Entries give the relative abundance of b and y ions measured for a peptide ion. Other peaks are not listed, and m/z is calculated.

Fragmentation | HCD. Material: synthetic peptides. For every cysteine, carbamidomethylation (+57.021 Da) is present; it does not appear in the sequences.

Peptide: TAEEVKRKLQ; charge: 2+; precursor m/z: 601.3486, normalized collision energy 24
147.076 15 y1
173.092 14 b2
260.160 11 y2
302.135 9 b3
386.264 4 y6 2+
388.255 6 y3
431.177 12 b4
450.785 15 y7 2+
471.772 12 b8 2+
515.306 44 y8 2+
528.314 100 b9 2+
530.246 6 b5
544.357 11 y4
550.825 13 y9 2+
672.452 15 y5
771.520 8 y6
814.442 3 b7
900.562 6 y7
942.537 6 b8
1029.605 5 y8
1055.621 8 b9

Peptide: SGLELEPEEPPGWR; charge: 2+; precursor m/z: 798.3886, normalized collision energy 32
175.119 3 y1
258.145 14 b3
387.187 19 b4
484.235 6 y8 2+
500.271 8 b5
515.273 3 y4
612.325 52 y5
629.314 4 b6
741.368 8 y6
870.410 2 y7
967.463 100 y8
1096.506 19 y9
1209.590 11 y10
1338.632 3 y11

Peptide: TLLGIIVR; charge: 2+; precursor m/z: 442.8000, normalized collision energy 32
175.119 9 y1
215.139 29 b2
274.187 2 y2
387.271 10 y3
500.355 7 y4
557.377 63 y5
670.461 100 y6
783.545 2 y7

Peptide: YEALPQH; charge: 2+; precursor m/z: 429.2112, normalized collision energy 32
156.077 61 y1
284.135 6 y2
293.113 37 b2
364.150 17 b3
381.188 100 y3
494.272 8 y4
565.309 11 y5
694.352 5 y6

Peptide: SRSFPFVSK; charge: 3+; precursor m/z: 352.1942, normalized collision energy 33
147.113 34 y1
234.145 71 y2
244.140 24 b2
289.171 8 y5 2+
331.172 41 b3
333.213 26 y3
478.241 100 b4
480.282 19 y4
577.334 7 y5
722.362 4 b6

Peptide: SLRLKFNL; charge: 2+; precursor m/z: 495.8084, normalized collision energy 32
132.102 9 y1
201.123 4 b2
246.145 26 y2
299.705 2 b5 2+
357.224 15 b3
373.240 30 b6 2+
393.213 6 y3
430.261 27 b7 2+
470.309 92 b4
521.308 7 y4
598.404 100 b5
634.392 2 y5
745.472 36 b6
859.515 5 b7

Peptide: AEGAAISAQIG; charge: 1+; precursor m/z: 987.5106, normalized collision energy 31
201.087 9 b2
258.108 37 b3
317.182 12 y3
329.146 70 b4
400.183 100 b5
513.267 63 b6
588.335 10 y6
600.299 36 b7
671.336 28 b8
799.394 47 b9
912.479 16 b10

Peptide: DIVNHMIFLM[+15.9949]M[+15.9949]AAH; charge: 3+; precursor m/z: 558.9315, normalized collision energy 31
156.077 100 y1
227.114 22 y2
229.118 43 b2
290.148 9 b5 2+
296.615 9 y5 2+
298.151 18 y3
328.187 3 b3
353.157 12 y6 2+
355.668 4 b6 2+
426.691 13 y7 2+
445.186 27 y4
483.233 4 y8 2+
579.289 31 b5
592.222 55 y5
617.282 17 y10 2+
674.304 13 y11 2+
705.306 26 y6
710.329 53 b6
723.838 33 y12 2+
724.840 8 b12 2+
823.413 44 b7
852.374 25 y7
965.458 13 y8
970.482 31 b8
1083.566 4 b9
1096.499 7 y9

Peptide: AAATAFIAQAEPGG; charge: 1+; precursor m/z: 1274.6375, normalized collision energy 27
133.061 2 y2
214.119 2 b3
230.114 26 y3
315.166 9 b4
359.156 4 y4
386.203 22 b5
533.272 81 b6
558.252 10 y6
629.289 17 y7
646.356 100 b7
717.393 61 b8
742.373 3 y8
845.452 58 b9
889.441 3 y9
916.489 94 b10
1045.531 59 b11
1199.605 1 b13

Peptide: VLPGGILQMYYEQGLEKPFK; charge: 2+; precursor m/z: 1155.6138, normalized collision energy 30
147.113 2 y1
213.160 3 b2
391.234 28 y3
519.329 10 y4
537.340 3 b6
818.477 7 y7
887.448 3 y14 2+
909.523 2 b9
946.536 5 y8
1049.537 100 y18 2+
1075.578 8 y9
1106.080 2 y19 2+
1238.642 15 y10
1401.705 16 y11
1532.745 11 y12
1660.804 9 y13
1773.888 7 y14

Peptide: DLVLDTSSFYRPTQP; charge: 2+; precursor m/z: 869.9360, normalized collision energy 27
116.071 11 y1
229.118 87 b2
244.129 4 y2
328.187 100 b3
441.271 12 b4
442.230 24 y4
498.251 2 y8 2+
556.298 7 b5
598.331 31 y5
649.325 2 b11 2+
657.345 11 b6
706.346 2 y12 2+
744.377 4 b7
761.394 31 y6
812.404 2 b14 2+
831.409 1 b8
908.462 22 y7
978.478 3 b9
995.495 31 y8
1082.526 31 y9
1141.541 2 b10
1183.574 35 y10
1297.642 33 b11
1298.601 55 y11
1394.695 3 b12
1411.685 29 y12
1495.743 5 b13
1510.754 3 y13
1623.801 4 b14

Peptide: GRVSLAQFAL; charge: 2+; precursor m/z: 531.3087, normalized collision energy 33
132.102 13 y1
203.139 17 y2
292.679 11 b6 2+
350.207 2 y3
356.709 13 b7 2+
400.230 2 b4
430.243 6 b8 2+
513.314 10 b5
584.352 28 b6
712.410 100 b7
859.478 29 b8
930.516 12 b9